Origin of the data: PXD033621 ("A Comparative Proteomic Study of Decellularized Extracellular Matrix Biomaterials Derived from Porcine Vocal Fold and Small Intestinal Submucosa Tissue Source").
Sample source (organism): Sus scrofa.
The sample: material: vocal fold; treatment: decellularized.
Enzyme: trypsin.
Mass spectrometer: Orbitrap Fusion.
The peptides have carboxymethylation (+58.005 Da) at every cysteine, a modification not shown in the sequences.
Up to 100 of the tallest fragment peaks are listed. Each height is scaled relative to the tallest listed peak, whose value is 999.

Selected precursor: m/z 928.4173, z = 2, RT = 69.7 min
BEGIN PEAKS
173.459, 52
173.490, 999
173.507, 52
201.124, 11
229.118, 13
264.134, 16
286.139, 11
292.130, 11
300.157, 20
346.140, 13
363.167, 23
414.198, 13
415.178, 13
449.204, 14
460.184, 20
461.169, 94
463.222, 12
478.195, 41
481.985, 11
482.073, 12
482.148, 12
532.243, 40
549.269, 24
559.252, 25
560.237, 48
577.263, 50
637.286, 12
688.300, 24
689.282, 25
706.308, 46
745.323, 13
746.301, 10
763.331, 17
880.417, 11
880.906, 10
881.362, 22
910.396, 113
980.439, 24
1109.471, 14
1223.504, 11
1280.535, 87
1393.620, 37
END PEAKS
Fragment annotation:
  881.362 y7
  980.439 y8
  1109.471 y9
  1223.504 y10
  1280.535 y11
  1393.620 y12
  229.118 b2
  300.157 b3
  463.222 b4
  532.243 y4-H2O
  688.300 y12-H2O++
  201.124 a2
Best candidate: EVAYLGNEVSDEECLK
Chance of being right: 90%
Modified residues: only the fixed ones
Chemical formula: C78H122N18O32S
Precursor error: +0.4 ppm
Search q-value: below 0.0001
Protein: N-acylneuraminate cytidylyltransferase (CMAS, A0A4X1VF31)
Organism: Sus scrofa
Observed mass: 1854.820 Da